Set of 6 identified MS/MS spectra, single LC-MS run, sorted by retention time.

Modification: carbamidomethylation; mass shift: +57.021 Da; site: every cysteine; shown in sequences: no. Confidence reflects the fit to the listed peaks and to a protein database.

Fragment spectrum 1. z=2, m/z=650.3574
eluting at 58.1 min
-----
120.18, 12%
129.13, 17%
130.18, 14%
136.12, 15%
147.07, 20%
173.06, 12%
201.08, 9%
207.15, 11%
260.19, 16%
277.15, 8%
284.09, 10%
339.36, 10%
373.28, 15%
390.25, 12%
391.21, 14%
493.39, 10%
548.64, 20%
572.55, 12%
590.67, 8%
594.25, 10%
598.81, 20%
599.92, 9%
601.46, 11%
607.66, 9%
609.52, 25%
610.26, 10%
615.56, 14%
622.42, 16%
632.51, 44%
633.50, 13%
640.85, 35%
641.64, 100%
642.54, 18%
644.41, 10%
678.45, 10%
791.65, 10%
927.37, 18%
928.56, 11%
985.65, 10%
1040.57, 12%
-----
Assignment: DAQGHLSAFLLK (confidence 0.99)
PTMs: none
Formula: C59H94N16O17
Bond coverage: 6 of 11
Annotation: 641.64: precursor-H2O^2+, 147.07: y1, 927.37: b9, 129.13: y1-H2O, 260.19: y2, 622.42: b6, 373.28: y3, 1040.57: b10, 120.18: imm F, 928.56: y8, 985.65: y9, 493.39: y9^2+, 678.45: y6, 594.25: a6

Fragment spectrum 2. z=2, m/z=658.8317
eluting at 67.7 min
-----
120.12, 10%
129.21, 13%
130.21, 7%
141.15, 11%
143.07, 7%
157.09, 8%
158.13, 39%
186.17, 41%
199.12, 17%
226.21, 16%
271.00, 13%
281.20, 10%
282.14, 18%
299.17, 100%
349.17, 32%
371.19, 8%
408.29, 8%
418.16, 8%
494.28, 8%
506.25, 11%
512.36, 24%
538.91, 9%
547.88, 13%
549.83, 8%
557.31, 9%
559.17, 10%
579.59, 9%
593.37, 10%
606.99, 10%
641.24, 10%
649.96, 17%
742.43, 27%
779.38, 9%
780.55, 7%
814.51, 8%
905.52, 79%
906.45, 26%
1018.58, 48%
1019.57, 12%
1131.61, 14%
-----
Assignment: NALIYMVYSDK (confidence 0.99)
PTMs: none
Formula: C60H93N13O18S
Bond coverage: 6 of 10
Annotation: 299.17: b3, 905.52: y7, 1018.58: y8, 186.17: b2, 158.13: a2, 349.17: y3, 742.43: y6, 906.45: y7 isotope, 512.36: y4, 282.14: b3-NH3, 649.96: precursor-H2O^2+, 1131.61: y9, 129.21: y1-H2O, 1019.57: y8 isotope, 281.20: b3-H2O, 557.31: b5-H2O or y9-H2O^2+, 494.28: y4-H2O

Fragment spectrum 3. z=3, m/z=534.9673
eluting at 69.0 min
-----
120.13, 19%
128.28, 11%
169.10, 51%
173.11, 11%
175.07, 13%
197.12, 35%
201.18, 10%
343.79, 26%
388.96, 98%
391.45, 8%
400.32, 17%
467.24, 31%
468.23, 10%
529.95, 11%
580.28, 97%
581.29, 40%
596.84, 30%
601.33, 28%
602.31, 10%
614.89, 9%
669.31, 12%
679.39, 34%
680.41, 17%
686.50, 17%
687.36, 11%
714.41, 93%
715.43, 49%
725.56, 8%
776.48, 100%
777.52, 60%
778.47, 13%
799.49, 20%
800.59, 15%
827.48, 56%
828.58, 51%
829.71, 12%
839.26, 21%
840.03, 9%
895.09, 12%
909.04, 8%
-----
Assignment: SDRELLLPVIYER (confidence 0.99)
PTMs: none
Formula: C72H119N19O22
Bond coverage: 6 of 12
Annotation: 776.48: y6, 388.96: y6^2+, 580.28: y4, 714.41: b6, 777.52: y6 isotope, 827.48: b7, 715.43: b6 isotope, 581.29: y4 isotope, 679.39: y5, 467.24: y3, 601.33: b5, 680.41: y5 isotope, 175.07: y1 or a2, 602.31: b5 isotope, 468.23: y3 isotope

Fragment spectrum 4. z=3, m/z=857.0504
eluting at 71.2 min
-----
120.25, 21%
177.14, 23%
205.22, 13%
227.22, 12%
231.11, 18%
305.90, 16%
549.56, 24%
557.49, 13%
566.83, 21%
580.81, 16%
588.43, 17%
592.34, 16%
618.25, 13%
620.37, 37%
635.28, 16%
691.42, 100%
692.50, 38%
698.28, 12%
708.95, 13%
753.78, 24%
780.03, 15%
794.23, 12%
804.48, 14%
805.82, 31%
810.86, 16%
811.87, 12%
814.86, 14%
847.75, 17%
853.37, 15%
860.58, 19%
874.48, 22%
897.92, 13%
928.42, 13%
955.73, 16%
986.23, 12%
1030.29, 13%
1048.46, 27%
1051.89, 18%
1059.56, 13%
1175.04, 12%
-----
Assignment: GFTQDDAHIFCTEDQLAAECLK (confidence 0.90)
PTMs: only the fixed ones
Formula: C109H165N29O39S2
Bond coverage: 5 of 21
From protein: Threonine--tRNA ligase (thrS, A0A2N9AS65)
Taxon: Methylorubrum extorquens
Annotation: 691.42: y6, 692.50: y6 isotope, 620.37: y5, 549.56: y4 or b5, 177.14: a2, 874.48: b15-H2O^2+, 120.25: imm F, 566.83: b10^2+, 804.48: y7, 205.22: b2, 1059.56: y18-H2O^2+

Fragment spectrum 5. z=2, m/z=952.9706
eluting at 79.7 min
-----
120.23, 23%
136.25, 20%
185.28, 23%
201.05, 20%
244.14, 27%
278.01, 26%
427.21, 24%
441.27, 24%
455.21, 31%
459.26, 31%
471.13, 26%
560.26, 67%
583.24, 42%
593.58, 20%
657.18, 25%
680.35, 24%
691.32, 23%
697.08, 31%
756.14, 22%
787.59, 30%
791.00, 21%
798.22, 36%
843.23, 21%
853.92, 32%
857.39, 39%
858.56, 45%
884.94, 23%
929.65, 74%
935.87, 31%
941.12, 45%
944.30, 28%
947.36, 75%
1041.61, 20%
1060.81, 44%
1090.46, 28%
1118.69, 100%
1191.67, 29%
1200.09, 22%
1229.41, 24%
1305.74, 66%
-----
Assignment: GLTDNVNMMAANLTGQVR (confidence 0.90)
PTMs: none
Formula: C77H133N25O27S2
Bond coverage: 8 of 17
Annotation: 1118.69: b11, 929.65: y9, 560.26: y5, 1305.74: y12, 858.56: y8, 1060.81: y10, 583.24: b6-NH3, 459.26: y4, 787.59: y7, 1191.67: y11, 944.30: precursor-H2O^2+, 244.14: a3, 441.27: y4-H2O

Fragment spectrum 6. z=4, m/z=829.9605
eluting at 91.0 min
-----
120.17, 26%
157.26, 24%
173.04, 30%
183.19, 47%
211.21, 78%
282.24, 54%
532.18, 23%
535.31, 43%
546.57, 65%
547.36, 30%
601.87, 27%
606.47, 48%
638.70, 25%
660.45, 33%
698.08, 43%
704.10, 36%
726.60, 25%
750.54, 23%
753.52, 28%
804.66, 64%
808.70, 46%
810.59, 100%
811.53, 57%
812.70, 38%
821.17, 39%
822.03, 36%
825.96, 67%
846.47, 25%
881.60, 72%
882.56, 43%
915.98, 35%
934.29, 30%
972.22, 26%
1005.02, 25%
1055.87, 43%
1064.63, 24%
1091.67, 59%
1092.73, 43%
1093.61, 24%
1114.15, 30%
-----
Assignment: TATSLTVSATKPDAKEPTIITVPLAGFAAAFAR (confidence 0.90)
PTMs: none
Formula: C150H246N38O46
Bond coverage: 8 of 32
Annotation: 810.59: y8, 881.60: y9, 546.57: y11^2+, 1091.67: y11, 811.53: y8 isotope, 606.47: y6, 882.56: y9 isotope, 1092.73: y11 isotope, 535.31: y5, 173.04: b2, 753.52: y7, 120.17: imm F, 1005.02: b20-H2O^2+ or b20-NH3^2+, 638.70: b19^3+, 157.26: y1-H2O

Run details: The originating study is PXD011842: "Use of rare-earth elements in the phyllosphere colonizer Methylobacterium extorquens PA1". Source organism: Methylorubrum extorquens PA1. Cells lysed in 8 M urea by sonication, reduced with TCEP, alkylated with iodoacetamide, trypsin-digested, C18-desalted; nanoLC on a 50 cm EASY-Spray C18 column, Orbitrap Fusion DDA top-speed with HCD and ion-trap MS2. Enzymatic digestion was performed using trypsin. Peptides were fragmented with HCD and the spectra were recorded on Orbitrap Fusion. The fragment scans are low resolution (about ±0.5 m/z).